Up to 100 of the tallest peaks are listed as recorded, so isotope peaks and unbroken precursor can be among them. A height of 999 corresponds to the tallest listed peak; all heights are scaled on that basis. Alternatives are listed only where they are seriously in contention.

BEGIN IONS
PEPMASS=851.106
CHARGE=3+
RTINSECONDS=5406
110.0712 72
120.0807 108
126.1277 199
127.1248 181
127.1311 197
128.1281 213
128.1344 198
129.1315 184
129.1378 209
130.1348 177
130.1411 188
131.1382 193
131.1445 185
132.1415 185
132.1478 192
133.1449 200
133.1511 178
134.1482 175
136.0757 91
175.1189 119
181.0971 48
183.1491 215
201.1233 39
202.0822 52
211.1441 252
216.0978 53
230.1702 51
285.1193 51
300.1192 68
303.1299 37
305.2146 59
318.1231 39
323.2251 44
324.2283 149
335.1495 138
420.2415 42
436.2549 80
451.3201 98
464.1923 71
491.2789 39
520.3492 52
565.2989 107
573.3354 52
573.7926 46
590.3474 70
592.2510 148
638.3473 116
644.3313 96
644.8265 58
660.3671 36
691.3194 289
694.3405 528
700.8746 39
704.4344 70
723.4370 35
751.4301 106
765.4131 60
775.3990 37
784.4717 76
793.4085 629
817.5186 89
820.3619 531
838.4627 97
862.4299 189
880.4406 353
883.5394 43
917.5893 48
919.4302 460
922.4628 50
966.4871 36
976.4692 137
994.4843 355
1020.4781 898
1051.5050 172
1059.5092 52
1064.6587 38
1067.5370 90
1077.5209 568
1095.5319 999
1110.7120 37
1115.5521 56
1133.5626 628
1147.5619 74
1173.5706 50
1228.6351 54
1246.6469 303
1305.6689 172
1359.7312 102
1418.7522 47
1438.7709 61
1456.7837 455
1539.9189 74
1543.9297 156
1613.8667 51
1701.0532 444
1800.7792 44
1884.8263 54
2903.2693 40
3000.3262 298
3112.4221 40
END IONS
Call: [TMTpro]-MEEVSNTPLLLTVEVQEC[Carbamidomethyl]R, probability 99%
Molecular formula: C102[13C]7H184N26[15N]2O37S2
Monoisotopic mass: 2550.2994 Da
Matched intensity: 79%
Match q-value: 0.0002
Source protein: Testis expressed 2 (Tex2, G3V9L1)
Organism: Rattus norvegicus
Observed mass: 2550.296 Da
Annotation: 1095.5319 (b7); 1020.4781 (y8); 793.4085 (b4); 1133.5626 (y9); 1077.5209 (b7-H2O); 820.3619 (y6); 694.3405 (b3); 919.4302 (y7); 1456.7837 (y12); 994.4843 (b6); 880.4406 (b5); 1246.6469 (y10); 691.3194 (y5); 211.1441 (int. PL); 183.1491 (int. PL-CO); 128.1281 (reporter); 129.1378 (reporter); 133.1449 (reporter); 126.1277 (reporter); 128.1344 (reporter); 127.1311 (reporter); 131.1382 (reporter); 132.1478 (reporter); 862.4299 (b5-H2O); 130.1411 (reporter); 132.1415 (reporter); 131.1445 (reporter); 129.1315 (reporter); 127.1248 (reporter); 133.1511 (reporter); 130.1348 (reporter); 134.1482 (reporter); 1305.6689 (b9); 324.2283 (int. PLL); 592.2510 (y4); 335.1495 (y2); 976.4692 (b6-H2O); 175.1189 (y1); 565.2989 (b2); 1359.7312 (y11); 1067.5370 (a7); 436.2549 (b1); 464.1923 (y3); 1438.7709 (y12-H2O); 765.4131 (a4); 305.2146 (intact tag); 1115.5521 (y9-H2O); 1228.6351 (y10-H2O); 216.0978 (int. NT); 202.0822 (int. SN); 285.1193 (int. SNT-H2O); 1418.7522 (b10); 318.1231 (y2-NH3); 201.1233 (int. TV); 303.1299 (int. SNT); 775.3990 (b4-H2O); 966.4871 (a6)

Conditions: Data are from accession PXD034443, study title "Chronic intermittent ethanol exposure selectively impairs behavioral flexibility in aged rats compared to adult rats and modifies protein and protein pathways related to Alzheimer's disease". Sampled organism(s): Rattus norvegicus. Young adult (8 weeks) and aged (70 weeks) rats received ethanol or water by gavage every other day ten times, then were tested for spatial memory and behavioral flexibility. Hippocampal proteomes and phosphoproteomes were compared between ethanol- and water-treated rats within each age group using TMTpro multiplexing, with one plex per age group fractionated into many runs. Digestion protease: trypsin. Spectra from Q Exactive HF.